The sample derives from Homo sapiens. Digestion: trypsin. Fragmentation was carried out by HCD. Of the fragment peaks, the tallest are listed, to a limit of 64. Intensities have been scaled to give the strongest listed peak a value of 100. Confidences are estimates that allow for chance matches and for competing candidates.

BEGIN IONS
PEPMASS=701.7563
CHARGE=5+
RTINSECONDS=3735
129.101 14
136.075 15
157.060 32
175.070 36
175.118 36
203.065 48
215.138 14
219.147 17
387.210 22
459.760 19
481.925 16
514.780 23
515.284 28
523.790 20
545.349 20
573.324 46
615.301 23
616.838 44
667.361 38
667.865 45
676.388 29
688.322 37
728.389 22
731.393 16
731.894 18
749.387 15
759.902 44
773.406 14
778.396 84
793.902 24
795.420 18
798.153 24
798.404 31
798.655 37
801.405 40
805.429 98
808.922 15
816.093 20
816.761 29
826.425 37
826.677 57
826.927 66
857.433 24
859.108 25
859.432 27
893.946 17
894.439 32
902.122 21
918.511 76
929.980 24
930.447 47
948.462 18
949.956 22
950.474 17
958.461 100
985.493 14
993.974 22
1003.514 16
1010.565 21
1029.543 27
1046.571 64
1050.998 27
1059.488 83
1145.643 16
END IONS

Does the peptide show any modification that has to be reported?
No, nothing to report.

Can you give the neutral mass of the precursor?
3503.745 Da, the result of (m/z minus 1.00728) times 5.

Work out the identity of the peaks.
- 175.070: a2
- 175.118: y1
- 203.065: b2
- 459.760: y7^2
- 514.780: y8-H2O^2
- 515.284: y8-H2O^2+i
- 523.790: y8^2
- 545.349: y4
- 573.324: y9^2
- 616.838: y10^2
- 667.361: y11^2
- 667.865: y11^2+i
- 676.388: y5
- 688.322: b6
- 731.393: y13^2
- 731.894: y13^2+i
- 749.387: y20^3
- 759.902: y14^2
- 773.406: a7
- 778.396: y21^3
- 795.420: y15^2
- 801.405: b7
- 805.429: y6
- 816.093: y22^3
- 859.108: y23^3
- 893.946: b15^2
- 902.122: y24^3
- 918.511: y7
- 930.447: b8
- 949.956: b16-NH3^2
- 958.461: b16^2
- 993.974: b17^2
- 1029.543: y8-NH3
- 1046.571: y8
- 1050.998: b19^2
- 1059.488: b9
- 1145.643: y9

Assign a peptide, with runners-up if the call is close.
SDLSRELEEISERLEEAGGATSVQIEMNKKR
Reliability: 99%
Other candidates: -

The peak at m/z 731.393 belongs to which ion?
At m/z 731.393: y13^2, corresponding to the last 13 residues (GATSVQIEMNKKR), charge 2+.

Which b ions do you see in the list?
b2, b6, b7, b8, b9, b15, b16, b17 and b19.

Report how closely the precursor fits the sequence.
The mass error is -2.1 ppm, as the calculated m/z is 701.7578.